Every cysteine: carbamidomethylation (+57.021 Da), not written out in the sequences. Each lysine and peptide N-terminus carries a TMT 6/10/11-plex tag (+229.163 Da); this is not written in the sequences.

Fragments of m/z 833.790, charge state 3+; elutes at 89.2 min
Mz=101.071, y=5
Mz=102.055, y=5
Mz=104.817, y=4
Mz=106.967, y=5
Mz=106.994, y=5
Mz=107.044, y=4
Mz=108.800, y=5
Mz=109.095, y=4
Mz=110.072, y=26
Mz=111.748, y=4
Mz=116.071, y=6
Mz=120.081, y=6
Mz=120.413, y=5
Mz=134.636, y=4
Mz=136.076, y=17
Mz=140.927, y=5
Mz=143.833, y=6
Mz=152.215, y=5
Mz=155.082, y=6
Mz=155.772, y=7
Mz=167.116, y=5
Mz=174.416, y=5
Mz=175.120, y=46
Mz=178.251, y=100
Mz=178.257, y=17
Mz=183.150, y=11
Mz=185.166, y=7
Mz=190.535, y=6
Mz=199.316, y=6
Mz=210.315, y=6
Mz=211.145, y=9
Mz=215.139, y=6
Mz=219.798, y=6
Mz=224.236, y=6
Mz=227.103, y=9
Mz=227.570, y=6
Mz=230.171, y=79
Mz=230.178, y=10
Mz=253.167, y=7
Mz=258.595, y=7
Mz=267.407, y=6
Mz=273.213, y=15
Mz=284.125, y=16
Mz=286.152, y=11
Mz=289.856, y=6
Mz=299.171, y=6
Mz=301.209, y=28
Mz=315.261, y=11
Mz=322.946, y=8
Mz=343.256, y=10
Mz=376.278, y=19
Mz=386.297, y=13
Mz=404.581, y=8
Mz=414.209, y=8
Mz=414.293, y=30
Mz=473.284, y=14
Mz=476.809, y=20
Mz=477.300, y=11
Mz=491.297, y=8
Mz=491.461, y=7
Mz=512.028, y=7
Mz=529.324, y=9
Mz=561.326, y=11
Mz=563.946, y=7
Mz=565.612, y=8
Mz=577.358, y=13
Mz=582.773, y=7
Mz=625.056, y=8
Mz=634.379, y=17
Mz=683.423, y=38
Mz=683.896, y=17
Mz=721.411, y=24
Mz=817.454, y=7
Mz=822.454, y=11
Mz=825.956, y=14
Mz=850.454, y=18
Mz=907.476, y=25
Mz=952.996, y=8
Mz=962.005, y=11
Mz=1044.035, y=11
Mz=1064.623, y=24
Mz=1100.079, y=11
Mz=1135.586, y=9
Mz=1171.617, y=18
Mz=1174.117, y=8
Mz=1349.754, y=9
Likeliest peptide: ALYGSEGPEGEVEIRPLGIQR, firm
Chemical formula: C107[13C]4H180N29[15N]O35
Matched intensity: 49%
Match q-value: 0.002
Protein: CRISPR-associated endoribonuclease (Dhaf_3942, B8FSG8)
Position in protein: 175-195
Organism: Desulfitobacterium hafniense
Neutral mass: 2498.348 Da
Order not shown by the fragments: P8-E9, G10-E13, I14-R15, P16-L17, G18-Q20
Peak annotations: imm Q = 101.071; imm E = 102.055; imm Y = 136.076; y1 = 175.120; cleaved tag = 230.171; a1 = 273.213; EGP internal = 284.125; y2-NH3 = 286.152; GIQ internal = 299.171; b1 = 301.209; a2 = 386.297; b2 = 414.293; y4 = 473.284; y8^2+ = 476.809; b3 = 577.358; b4 = 634.379; y6 = 683.423; y12^2+ = 683.896; b5 = 721.411; a6 = 822.454; b6 = 850.454; b7 = 907.476; y18-H2O^2+ = 952.996; y18^2+ = 962.005; y9-NH3 = 1064.623; y20^2+ = 1100.079; y12-NH3 = 1349.754

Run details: The sample analysed here came from Desulfitobacterium hafniense DCB-2. Recorded for this sample: strain: DCB-2; material: cells; extract: OFF-Gel peptide fraction; fraction: 02. The protease used was trypsin. Spectra were acquired by HCD fragmentation; the instrument was Orbitrap Fusion Lumos.